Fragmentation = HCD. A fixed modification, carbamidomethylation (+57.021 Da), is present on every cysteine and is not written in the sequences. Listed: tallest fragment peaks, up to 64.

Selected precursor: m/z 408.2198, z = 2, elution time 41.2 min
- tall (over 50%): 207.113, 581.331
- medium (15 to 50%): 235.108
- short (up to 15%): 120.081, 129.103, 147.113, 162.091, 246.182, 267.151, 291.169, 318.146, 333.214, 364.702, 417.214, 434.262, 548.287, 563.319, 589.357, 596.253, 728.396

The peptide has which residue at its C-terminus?
K, lysine.

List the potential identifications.
SFFTSVK
Probability correct: 99%

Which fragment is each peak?
y1 (147.113), y2 (246.182), y3 (333.214), y4 (434.262), y5 (581.331), y5(2+) (291.169), y6 (728.396), y6(2+) (364.702), b2 (235.108), y1-18 (129.103), y5-18 (563.319), a2 (207.113), imm(F) (120.081)

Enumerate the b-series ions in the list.
b2.

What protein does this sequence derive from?
PiggyBac transposable element-derived protein 1 (PGBD1, Q96JS3), residues 628 to 634.